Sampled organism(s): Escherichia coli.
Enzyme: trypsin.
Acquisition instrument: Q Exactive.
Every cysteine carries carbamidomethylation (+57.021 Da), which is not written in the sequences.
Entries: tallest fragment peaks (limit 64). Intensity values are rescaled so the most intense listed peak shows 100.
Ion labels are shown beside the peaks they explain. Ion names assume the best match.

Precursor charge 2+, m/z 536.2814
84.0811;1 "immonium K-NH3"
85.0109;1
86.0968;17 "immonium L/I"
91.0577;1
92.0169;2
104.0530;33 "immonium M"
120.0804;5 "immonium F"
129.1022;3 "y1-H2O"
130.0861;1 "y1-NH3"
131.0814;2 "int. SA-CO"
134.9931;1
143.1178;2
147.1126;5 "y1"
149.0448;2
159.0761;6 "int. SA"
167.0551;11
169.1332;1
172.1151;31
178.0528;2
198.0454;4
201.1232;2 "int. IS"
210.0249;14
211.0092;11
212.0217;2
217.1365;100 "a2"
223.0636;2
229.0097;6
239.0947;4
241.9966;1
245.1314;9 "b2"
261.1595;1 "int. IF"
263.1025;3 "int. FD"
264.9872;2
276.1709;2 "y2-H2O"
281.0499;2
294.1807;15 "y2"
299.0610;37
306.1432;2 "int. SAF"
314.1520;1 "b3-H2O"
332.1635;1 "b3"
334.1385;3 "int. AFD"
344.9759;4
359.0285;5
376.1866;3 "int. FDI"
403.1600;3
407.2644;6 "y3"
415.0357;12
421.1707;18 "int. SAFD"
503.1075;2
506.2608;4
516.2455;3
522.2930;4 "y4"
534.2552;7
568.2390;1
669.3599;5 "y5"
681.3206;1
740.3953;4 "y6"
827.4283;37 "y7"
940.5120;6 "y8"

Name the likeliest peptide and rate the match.
MISAFDIFK
ID confidence: almost certain
Other contenders: -

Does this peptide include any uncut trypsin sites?
Zero missed sites.

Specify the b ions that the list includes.
b2 and b3.